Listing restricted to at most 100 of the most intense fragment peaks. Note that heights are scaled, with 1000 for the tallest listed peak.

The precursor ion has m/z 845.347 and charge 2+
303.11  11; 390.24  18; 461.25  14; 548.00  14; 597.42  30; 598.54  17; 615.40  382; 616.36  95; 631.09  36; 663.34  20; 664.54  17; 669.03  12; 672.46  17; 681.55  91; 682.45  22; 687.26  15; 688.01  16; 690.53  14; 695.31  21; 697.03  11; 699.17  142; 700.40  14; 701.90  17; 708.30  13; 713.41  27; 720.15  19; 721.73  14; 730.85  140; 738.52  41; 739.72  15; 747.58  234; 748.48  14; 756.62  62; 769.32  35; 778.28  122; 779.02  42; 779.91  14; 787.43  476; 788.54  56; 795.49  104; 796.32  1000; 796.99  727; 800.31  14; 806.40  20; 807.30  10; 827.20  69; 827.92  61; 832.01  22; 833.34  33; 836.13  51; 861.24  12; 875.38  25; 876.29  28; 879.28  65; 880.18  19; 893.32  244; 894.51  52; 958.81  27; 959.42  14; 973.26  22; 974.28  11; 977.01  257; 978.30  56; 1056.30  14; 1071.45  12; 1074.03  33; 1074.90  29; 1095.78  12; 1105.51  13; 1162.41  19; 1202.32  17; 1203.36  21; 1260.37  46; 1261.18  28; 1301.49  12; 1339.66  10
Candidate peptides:
  GGDSIGET[+79.9663]PT[+79.9663]PGASKR [98%]
PTMs: phosphorylation on T8 and phosphorylation on T10; Elemental formula: C62H106N20O31P2; Bonds covered: 5 of 15; Observed mass: 1688.679 Da
Peak assignments: 597.42 (y6-H2O), 615.40 (y6), 699.17 (b8-H3PO4), 730.85 (y13++), 769.32 (a8), 778.28 (y7-H2O), 795.49 (y8-H3PO4), 875.38 (y8-H2O), 893.32 (y8), 894.51 (y8 13C), 1105.51 (y10-H3PO4), 1162.41 (y11-H3PO4), 1203.36 (y10), 1260.37 (y11), 1261.18 (y11 13C)

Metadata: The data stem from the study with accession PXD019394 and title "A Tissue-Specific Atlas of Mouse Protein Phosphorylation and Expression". Sampled organism(s): Mus musculus. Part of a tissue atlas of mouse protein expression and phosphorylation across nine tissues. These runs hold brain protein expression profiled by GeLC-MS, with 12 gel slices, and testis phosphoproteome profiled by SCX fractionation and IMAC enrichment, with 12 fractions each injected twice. Experimental condition: run type: fraction series; material: testis; extract: phosphopeptides, SCX-IMAC enrichment; fraction: 6. The digest was prepared with trypsin. These are CID spectra acquired on LTQ Orbitrap. Fragment m/z values are accurate only to about 0.5.